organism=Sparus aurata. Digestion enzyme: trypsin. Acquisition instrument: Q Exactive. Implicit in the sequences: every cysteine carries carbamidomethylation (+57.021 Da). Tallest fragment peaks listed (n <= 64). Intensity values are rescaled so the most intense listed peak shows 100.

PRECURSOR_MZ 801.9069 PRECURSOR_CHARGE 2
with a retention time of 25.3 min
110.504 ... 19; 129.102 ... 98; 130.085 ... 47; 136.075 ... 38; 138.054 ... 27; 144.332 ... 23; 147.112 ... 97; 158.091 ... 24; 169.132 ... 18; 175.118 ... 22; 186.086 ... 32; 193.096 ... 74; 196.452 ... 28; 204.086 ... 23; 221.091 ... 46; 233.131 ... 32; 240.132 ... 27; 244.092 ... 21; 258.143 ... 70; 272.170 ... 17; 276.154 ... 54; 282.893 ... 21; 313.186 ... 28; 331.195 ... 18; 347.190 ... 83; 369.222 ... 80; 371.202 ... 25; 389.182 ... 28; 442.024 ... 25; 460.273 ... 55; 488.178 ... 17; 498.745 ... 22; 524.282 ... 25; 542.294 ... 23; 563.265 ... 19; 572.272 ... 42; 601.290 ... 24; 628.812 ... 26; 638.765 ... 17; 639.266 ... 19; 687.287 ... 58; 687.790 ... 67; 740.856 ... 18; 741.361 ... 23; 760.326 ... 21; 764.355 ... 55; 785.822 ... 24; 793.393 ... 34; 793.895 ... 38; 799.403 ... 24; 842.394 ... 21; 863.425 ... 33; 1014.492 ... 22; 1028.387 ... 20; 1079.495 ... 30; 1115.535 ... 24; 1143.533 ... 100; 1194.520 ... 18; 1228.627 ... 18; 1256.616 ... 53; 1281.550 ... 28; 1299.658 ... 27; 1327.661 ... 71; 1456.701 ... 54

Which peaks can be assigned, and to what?
147.112 [y1], 276.154 [y2], 347.190 [y3], 460.273 [y4], 186.086 [b2], 799.403 [b7], 1014.492 [b9], 1143.533 [b10], 572.272 [b10++], 1256.616 [b11], 628.812 [b11++], 1327.661 [b12], 1456.701 [b13], 129.102 [y1-H2O], 130.085 [y1-NH3], 258.143 [y2-H2O], 498.745 [b9-H2O++], 563.265 [b10-H2O++], 158.091 [a2], 1115.535 [a10], 1228.627 [a11], 1299.658 [a12], 793.393 [precursor-NH3++], 244.092 [internal-EN], 793.895 [precursor-NH3++ iso1]

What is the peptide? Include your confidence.
NASLRQENTELAEK
Confidence: 99%

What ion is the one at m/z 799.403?
m/z 799.403: b7, the first 7 residues (NASLRQE), charge 1+.

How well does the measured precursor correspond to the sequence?
Expected m/z 801.9077; deviation -1.0 ppm.

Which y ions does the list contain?
y1, y2, y3 and y4.